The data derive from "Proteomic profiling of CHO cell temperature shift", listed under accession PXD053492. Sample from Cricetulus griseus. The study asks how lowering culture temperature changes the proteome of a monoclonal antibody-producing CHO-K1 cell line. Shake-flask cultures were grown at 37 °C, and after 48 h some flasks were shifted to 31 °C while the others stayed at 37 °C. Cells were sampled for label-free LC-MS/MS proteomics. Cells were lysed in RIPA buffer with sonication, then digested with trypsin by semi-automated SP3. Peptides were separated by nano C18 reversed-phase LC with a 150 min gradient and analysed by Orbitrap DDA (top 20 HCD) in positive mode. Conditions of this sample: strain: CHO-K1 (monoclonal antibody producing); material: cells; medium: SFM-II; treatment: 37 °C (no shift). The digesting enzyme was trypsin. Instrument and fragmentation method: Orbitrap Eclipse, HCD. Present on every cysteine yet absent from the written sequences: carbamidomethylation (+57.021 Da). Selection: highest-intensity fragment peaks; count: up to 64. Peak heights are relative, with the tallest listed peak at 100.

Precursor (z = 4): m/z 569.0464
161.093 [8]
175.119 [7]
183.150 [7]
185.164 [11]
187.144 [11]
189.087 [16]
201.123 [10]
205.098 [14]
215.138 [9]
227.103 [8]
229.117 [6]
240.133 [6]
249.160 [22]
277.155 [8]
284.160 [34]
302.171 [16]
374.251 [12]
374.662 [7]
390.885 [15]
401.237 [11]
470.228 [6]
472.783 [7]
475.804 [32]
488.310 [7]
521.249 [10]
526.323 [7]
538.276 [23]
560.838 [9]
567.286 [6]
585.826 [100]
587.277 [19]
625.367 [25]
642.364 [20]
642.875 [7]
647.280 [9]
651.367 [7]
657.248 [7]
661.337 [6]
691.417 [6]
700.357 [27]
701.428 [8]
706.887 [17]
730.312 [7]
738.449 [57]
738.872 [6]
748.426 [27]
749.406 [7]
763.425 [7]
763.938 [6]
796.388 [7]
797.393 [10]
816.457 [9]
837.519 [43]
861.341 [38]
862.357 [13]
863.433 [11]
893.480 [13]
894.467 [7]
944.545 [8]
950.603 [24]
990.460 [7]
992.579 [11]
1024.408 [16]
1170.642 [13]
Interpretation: FGAQQDTIEIPEKDLVDKAR (confident, 99%)
Molecular formula: C99H161N27O34; Calculated mass: 2272.1699 Da; Precursor error: -5.9 ppm; Share of listed intensity explained: 30%; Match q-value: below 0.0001; Neutral mass: 2272.156 Da
Marked peaks: 585.826 -> y(10)++, 700.357 -> b(19)+++, 642.364 -> y(11)++, 706.887 -> y(12)++, 390.885 -> y(10)+++, 205.098 -> b(2)+, 1170.642 -> y(10)+, 374.251 -> y(3)+, 647.280 -> b(6)+, 816.457 -> y(7)+, 701.428 -> y(6)+, 944.545 -> y(8)+, 175.119 -> y(1)+, 730.312 -> b(7)-H2O+, 763.425 -> y(13)++, 472.783 -> y(8)++, 990.460 -> b(9)+
Apparently also in the isolation window: STLVLHDLLK (2+), giving 189.087 -> b(2)+, 302.171 -> b(3)+, 401.237 -> b(4)+, 625.367 -> y(5)+, 738.449 -> y(6)+, 837.519 -> y(7)+, 950.603 -> y(8)+, 992.579 -> b(9)+